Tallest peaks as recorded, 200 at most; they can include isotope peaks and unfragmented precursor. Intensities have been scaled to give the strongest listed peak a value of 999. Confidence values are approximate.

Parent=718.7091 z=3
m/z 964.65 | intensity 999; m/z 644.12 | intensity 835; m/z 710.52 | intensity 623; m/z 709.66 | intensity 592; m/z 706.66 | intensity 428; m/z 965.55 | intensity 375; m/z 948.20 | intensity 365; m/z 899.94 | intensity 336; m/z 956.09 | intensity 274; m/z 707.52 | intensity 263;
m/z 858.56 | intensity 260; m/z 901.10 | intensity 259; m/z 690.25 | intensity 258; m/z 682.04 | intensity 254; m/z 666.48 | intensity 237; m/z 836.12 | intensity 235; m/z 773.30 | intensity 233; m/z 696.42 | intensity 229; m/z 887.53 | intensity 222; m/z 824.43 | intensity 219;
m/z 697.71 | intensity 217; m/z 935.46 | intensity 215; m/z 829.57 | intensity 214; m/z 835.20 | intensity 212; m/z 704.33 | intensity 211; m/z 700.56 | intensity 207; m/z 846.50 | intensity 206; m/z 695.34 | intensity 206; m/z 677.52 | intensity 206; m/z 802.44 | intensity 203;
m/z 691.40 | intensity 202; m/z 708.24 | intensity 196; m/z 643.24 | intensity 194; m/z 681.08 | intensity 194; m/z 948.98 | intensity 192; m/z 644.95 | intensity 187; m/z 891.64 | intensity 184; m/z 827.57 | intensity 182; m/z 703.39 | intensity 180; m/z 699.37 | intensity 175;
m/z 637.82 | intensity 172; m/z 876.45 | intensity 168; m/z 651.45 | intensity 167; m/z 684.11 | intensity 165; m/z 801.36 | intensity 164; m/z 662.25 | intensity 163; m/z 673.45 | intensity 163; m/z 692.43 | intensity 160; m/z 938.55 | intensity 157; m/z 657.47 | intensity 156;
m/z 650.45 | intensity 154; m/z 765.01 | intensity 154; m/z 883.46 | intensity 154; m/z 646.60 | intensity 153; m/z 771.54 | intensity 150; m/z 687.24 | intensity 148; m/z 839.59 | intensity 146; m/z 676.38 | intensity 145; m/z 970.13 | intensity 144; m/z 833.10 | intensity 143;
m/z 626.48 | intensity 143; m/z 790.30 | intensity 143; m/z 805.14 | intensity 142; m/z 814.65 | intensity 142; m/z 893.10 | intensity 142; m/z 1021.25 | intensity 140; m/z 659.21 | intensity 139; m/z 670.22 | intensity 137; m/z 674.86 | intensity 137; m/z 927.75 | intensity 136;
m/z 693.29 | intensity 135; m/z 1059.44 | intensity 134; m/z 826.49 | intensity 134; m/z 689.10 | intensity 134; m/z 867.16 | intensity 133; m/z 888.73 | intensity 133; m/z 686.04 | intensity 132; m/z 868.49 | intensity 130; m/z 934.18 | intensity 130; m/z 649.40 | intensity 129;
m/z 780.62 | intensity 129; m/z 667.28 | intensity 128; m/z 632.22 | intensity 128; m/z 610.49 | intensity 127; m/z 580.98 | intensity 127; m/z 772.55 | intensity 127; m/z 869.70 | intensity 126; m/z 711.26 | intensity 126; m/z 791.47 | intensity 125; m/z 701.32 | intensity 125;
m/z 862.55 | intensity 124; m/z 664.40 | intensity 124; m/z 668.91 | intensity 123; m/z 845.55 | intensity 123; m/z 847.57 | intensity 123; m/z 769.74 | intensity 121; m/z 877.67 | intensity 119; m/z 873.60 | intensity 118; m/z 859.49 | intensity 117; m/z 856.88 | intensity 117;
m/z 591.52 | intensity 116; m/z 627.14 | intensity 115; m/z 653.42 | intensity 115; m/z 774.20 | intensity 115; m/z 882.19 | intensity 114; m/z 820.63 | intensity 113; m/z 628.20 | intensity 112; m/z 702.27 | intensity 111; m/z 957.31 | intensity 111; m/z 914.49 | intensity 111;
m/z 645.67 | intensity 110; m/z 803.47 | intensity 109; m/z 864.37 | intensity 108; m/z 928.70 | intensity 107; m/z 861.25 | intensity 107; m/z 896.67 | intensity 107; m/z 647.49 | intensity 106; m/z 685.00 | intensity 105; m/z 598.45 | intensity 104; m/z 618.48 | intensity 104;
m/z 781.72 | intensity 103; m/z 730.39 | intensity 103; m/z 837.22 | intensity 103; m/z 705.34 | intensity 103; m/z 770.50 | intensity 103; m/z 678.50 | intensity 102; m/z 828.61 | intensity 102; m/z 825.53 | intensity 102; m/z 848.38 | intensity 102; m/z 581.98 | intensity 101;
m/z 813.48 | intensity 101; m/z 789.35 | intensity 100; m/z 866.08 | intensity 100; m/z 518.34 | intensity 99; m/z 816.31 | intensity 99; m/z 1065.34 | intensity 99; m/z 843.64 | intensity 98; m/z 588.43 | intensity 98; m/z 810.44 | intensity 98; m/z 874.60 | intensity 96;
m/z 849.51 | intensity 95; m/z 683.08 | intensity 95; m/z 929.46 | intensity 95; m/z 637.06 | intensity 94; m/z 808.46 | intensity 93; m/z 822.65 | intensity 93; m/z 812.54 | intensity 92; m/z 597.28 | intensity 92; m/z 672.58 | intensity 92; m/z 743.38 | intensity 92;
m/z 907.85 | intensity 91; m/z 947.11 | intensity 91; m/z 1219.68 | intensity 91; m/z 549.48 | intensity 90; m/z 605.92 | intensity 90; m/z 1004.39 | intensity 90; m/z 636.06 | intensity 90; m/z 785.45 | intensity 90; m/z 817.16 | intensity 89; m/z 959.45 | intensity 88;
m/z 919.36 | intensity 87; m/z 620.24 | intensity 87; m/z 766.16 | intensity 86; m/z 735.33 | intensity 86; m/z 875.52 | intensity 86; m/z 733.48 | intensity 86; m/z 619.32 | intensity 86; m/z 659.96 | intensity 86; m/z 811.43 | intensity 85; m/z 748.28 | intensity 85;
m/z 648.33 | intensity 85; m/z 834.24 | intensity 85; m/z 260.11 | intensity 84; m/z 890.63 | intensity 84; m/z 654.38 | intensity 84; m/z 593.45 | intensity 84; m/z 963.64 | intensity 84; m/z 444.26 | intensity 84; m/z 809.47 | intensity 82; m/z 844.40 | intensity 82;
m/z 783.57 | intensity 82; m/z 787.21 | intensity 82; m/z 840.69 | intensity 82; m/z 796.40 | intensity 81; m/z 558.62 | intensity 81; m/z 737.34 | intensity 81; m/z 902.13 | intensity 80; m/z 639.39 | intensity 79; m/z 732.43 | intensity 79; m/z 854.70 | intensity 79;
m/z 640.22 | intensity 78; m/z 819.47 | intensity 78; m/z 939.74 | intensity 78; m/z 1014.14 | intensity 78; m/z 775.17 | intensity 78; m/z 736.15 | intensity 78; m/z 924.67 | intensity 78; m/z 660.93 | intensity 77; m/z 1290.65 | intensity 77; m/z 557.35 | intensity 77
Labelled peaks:
- 260.11: y2 +LK
- 518.34: y4 +EE
- 649.40: y5 +M
- 864.37: y7 +SK
- 935.46: y8 +A
- 771.54: y13(2+)
- 557.35: y14(3+) +Q
- 899.94: y15(2+) +E
- 964.65: y16(2+) +E
- 1021.25: y17(2+) +L
- 854.70: b7
- 1219.68: b10 +HEV
- 610.49: b10(2+)
- 1290.65: b11 +A
- 948.20: b16(2+)
Putative peptide: LLEEQLQHEVASKMEELK
Chance of being right: 0.99
Elemental formula: C93H156N24O32S
Theoretical neutral mass: 2153.1038 Da
Precursor mass error: +0.8 ppm
Explained intensity: 11%
Taxon: Mus musculus
Neutral mass: 2153.105 Da
Residues whose order the peaks leave open: L6-Q7, H8-V10, S12-K13, L17-K18

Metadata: This sample is of Mus musculus origin. Conditions of this sample: material: pulmonary artery smooth muscle cells; treatment: hypoxia. The digest was prepared with trypsin. Mass spectrometer used: Orbitrap Fusion ETD. Fragment tolerance: 0.5 m/z.